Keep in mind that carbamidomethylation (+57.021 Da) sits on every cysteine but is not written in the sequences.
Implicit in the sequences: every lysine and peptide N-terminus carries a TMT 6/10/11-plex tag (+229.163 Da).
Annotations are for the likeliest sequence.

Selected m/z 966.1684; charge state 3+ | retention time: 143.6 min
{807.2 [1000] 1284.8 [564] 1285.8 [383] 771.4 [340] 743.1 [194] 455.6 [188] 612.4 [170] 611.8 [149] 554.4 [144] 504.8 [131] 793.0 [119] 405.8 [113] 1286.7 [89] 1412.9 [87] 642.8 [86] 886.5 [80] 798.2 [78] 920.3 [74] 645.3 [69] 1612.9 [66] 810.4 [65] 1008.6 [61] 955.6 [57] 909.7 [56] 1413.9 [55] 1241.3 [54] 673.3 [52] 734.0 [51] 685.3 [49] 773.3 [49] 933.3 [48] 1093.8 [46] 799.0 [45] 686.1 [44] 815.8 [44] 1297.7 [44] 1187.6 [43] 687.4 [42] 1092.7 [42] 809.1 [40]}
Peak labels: 405.8 b5 2+, 455.6 b6 2+, 504.8 b7 2+, 554.4 b8 2+, 611.8 b9 2+, 642.8 y11 2+, 645.3 y5, 673.3 b4, 743.1 b11 2+, 771.4 b12 2+ or y21 3+, 807.2 b13 2+, 809.1 y22 3+, 810.4 b5, 886.5 y7, 909.7 b6, 920.3 b15 2+, 955.6 b16 2+, 1008.6 b7, 1187.6 y10, 1284.8 y11, 1285.8 y11 iso1, 1412.9 y13, 1413.9 y13 iso1, 1612.9 b13
Peptide: IENSHVVVDFDGAPEATIQDLLER, 0.99
Formula: C124[13C]4H203N32[15N]O43
Precursor error: +0.6 ppm
Species: Paratrimastix pyriformis
Observed mass: 2895.483 Da
Order not shown by the fragments: I1-E2, N3-S4, F10-D11, G12-A13, I18-Q19, D20-R24

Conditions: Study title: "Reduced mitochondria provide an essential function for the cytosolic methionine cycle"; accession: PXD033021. Species: Paratrimastix pyriformis. Conditions of this sample: material: cells; tmt channels: differential centrifugation subcellular fractions (LOPIT). Proteins were digested with trypsin. Mass spectrometer: Orbitrap Fusion. Fragmentation method: CID. Expect fragment mass errors of up to 0.5 m/z.